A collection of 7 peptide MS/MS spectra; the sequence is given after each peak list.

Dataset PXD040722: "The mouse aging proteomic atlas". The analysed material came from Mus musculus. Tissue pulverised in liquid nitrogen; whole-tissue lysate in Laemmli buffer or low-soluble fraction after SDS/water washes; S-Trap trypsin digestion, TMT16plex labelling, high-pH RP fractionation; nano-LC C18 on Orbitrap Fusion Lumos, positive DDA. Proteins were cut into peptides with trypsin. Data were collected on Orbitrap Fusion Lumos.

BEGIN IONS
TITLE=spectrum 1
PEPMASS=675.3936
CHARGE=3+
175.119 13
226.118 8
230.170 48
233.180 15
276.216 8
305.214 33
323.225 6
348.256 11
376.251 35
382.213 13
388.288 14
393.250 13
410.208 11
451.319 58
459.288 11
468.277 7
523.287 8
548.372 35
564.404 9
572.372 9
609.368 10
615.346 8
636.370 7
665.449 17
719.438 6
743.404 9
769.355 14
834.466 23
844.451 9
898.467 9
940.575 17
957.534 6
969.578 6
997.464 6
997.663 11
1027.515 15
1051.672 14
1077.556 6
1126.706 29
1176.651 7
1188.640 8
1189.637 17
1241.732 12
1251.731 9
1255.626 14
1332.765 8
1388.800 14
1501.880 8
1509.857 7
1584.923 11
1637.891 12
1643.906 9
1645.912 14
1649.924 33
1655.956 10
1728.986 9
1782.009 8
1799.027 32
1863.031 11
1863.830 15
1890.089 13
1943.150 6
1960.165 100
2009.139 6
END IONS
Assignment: [TMTpro]-AM[Oxidation]LFDENK[TMTpro]K[TMTpro] - secure
Calculated monoisotopic mass: 2023.1594 Da
Matched peaks:
mz,ion
305.214,tag ion
348.256,a(1)
376.251,b(1)
451.319,y(1)
459.288,b(2)-CH4SO
523.287,b(2)
572.372,b(3)-CH4SO
636.370,b(3)
719.438,b(4)-CH4SO
834.466,b(5)-CH4SO
898.467,b(5)
997.663,y(3)
1027.515,b(6)
1077.556,b(7)-CH4SO
1126.706,y(4)
1241.732,y(5)
1388.800,y(6)
1501.880,y(7)
1509.857,b(8)-CH4SO
1584.923,y(8)-CH4SO

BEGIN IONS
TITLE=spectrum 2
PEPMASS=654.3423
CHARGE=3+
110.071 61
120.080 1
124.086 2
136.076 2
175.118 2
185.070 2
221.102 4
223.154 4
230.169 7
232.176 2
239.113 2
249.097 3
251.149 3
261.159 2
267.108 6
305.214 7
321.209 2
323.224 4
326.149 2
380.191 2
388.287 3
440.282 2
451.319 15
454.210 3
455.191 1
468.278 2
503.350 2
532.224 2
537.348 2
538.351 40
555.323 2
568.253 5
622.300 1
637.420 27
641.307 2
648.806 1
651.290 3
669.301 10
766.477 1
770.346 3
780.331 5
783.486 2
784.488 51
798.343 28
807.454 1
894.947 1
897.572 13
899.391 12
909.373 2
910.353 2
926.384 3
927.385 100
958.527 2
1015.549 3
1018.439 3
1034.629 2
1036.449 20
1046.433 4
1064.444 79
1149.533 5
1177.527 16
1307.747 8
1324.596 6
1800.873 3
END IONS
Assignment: [+304.2071]-C[+45.9877]NTEEHIFVSK[+304.2071] - probable
Matched peaks:
mz,ion
110.071,immonium H
120.080,immonium F
223.154,internal-HI-CO
239.113,internal-EH-CO
249.097,internal-EH-H2O
251.149,internal-HI
261.159,internal-IF
267.108,internal-EH
305.214,tag ion
380.191,internal-EHI
440.282,y(5)-H2O²⁺
451.319,y(1)
454.210,b(1)
538.351,y(2)
568.253,b(2)
637.420,y(3)
641.307,a(3)
651.290,b(3)-H2O
669.301,b(3)
766.477,y(4)-H2O
770.346,a(4)
780.331,b(4)-H2O
784.488,y(4)
798.343,b(4)
897.572,y(5)
899.391,a(5)
909.373,b(5)-H2O
910.353,b(5)-NH3
927.385,b(5)
1034.629,y(6)
1036.449,a(6)
1046.433,b(6)-H2O
1064.444,b(6)
1149.533,a(7)
1177.527,b(7)
1324.596,b(8)

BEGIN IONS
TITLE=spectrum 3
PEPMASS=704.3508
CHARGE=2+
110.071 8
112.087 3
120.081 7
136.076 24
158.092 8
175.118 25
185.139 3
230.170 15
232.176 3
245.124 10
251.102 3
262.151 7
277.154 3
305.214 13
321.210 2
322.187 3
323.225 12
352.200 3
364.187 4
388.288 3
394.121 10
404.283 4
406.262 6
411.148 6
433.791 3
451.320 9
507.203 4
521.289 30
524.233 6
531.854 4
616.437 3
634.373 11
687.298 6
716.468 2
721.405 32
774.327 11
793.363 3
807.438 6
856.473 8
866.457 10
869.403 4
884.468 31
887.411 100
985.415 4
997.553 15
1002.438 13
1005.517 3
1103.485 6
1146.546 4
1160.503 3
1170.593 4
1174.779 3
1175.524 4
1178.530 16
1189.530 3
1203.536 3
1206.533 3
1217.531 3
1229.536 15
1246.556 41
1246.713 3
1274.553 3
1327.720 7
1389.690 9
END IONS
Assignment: [+304.2071]-TDLSYLC[+45.9877]SR - probable
Matched peaks:
mz,ion
112.087,immonium R-NH3
136.076,immonium Y
158.092,y(1)-NH3
175.118,y(1)
245.124,y(2)-NH3
251.102,internal-SY
262.151,y(2)
277.154,internal-YL
305.214,tag ion
364.187,internal-LSY
394.121,y(3)-NH3
406.262,b(1)
411.148,y(3)
507.203,y(4)-NH3
521.289,b(2)
524.233,y(4)
634.373,b(3)
687.298,y(5)
721.405,b(4)
774.327,y(6)
856.473,a(5)
866.457,b(5)-H2O
869.403,y(7)-H2O
884.468,b(5)
887.411,y(7)
985.415,y(8)-NH3
997.553,b(6)
1002.438,y(8)
1146.546,b(7)

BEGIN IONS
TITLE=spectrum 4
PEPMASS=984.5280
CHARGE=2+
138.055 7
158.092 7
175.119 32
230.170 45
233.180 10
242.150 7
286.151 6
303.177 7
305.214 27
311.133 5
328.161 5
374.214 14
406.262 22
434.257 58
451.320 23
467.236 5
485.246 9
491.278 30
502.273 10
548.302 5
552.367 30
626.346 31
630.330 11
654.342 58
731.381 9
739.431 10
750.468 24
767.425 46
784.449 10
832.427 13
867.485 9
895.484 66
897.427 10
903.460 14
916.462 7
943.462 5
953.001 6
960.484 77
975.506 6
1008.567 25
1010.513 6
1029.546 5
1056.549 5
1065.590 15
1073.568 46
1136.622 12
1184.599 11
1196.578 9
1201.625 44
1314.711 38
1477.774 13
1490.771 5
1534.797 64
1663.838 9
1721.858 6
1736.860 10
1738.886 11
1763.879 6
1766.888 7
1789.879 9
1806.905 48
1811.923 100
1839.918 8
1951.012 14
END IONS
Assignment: [TMTpro]-EGYLQIGATTQQAQR - secure
Calculated monoisotopic mass: 1967.0397 Da
Matched peaks:
mz,ion
158.092,y(1)-NH3
175.119,y(1)
242.150,internal-LQ
286.151,y(2)-NH3
303.177,y(2)
305.214,tag ion
328.161,internal-QQA
374.214,y(3)
406.262,a(1)
434.257,b(1)
485.246,y(4)-NH3
491.278,b(2)
502.273,y(4)
626.346,a(3)
630.330,y(5)
654.342,b(3)
731.381,y(6)
739.431,a(4)
767.425,b(4)
832.427,y(7)
867.485,a(5)
895.484,b(5)
903.460,y(8)
943.462,y(9)-NH3
960.484,y(9)
1008.567,b(6)
1056.549,y(10)-NH3
1065.590,b(7)
1073.568,y(10)
1136.622,b(8)
1184.599,y(11)-NH3
1201.625,y(11)
1314.711,y(12)
1477.774,y(13)
1534.797,y(14)

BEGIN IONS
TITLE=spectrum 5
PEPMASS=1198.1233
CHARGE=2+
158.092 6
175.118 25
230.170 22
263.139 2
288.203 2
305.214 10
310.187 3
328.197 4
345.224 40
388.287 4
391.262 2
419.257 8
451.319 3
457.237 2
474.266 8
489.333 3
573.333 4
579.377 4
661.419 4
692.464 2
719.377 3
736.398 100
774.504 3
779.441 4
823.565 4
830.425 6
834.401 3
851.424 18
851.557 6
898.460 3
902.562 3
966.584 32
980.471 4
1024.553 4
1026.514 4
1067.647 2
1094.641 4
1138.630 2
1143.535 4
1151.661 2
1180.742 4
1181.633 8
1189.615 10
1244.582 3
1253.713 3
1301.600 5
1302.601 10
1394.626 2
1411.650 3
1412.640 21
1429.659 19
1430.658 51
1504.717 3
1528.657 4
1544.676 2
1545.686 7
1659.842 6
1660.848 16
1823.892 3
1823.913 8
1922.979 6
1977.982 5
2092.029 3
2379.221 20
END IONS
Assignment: [TMTpro]-NK[TMTpro]DQGTYEDYVEGLR - secure
Calculated monoisotopic mass: 2394.2312 Da
Matched peaks:
mz,ion
158.092,y(1)-NH3
175.118,y(1)
263.139,internal-YV
288.203,y(2)
305.214,tag ion
328.197,y(3)-NH3
345.224,y(3)
391.262,a(1)
419.257,b(1)
457.237,y(4)-NH3
474.266,y(4)
573.333,y(5)
719.377,y(6)-NH3
736.398,y(6)
823.565,a(2)
830.425,b(9)²⁺
834.401,y(7)-NH3
851.424,y(7)
851.557,b(2)
966.584,b(3)
980.471,y(8)
1094.641,b(4)
1143.535,y(9)
1151.661,b(5)
1189.615,prec-NH3²⁺
1244.582,y(10)
1301.600,y(11)
1411.650,y(12)-H2O
1412.640,y(12)-NH3
1429.659,y(12)
1544.676,y(13)
1659.842,b(9)

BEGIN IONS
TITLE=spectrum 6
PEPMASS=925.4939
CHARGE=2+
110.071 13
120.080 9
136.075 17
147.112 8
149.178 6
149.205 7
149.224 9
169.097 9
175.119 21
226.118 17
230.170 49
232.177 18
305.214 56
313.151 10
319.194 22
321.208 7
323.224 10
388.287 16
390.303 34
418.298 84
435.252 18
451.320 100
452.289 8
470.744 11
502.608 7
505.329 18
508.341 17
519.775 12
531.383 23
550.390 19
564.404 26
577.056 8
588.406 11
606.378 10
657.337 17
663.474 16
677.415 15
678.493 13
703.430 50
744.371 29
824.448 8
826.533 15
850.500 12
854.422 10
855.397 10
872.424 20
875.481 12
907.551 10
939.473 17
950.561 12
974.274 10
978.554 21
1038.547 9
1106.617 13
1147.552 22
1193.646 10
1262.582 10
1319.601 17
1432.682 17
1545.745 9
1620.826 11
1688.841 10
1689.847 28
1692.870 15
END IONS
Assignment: [+304.2071]-LLGDFQQSC[+45.9877]GK[+304.2071] - probable
Matched peaks:
mz,ion
120.080,immonium F
305.214,tag ion
390.303,a(1)
418.298,b(1)
451.320,y(1)
508.341,y(2)
531.383,b(2)
588.406,b(3)
657.337,y(3)
703.430,b(4)
744.371,y(4)
850.500,b(5)
854.422,y(5)-H2O
855.397,y(5)-NH3
872.424,y(5)
950.561,a(6)
978.554,b(6)
1106.617,b(7)
1147.552,y(7)
1193.646,b(8)
1262.582,y(8)
1319.601,y(9)
1432.682,y(10)

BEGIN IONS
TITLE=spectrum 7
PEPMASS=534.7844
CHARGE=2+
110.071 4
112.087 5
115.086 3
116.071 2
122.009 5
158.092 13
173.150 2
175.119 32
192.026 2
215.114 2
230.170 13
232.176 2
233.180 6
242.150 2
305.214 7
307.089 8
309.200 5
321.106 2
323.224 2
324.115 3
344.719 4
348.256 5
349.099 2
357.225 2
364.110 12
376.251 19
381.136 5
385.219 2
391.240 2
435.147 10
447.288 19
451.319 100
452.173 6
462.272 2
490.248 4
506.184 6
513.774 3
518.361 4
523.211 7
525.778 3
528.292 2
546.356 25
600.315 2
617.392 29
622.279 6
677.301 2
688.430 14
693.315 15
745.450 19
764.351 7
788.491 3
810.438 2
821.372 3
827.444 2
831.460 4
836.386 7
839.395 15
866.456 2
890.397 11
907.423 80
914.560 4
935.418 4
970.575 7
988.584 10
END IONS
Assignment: [+304.2071]-AAVAAGC[+45.9877]R - probable
Matched peaks:
mz,ion
112.087,immonium R-NH3
158.092,y(1)-NH3
175.119,y(1)
242.150,internal-AVA
305.214,tag ion
307.089,y(2)-NH3
324.115,y(2)
348.256,a(1)
349.099,internal-AAGC[+45.9877]
364.110,y(3)-NH3
376.251,b(1)
381.136,y(3)
435.147,y(4)-NH3
447.288,b(2)
452.173,y(4)
506.184,y(5)-NH3
518.361,a(3)
523.211,y(5)
525.778,prec-H2O²⁺
546.356,b(3)
617.392,b(4)
622.279,y(6)
688.430,b(5)
693.315,y(7)
745.450,b(6)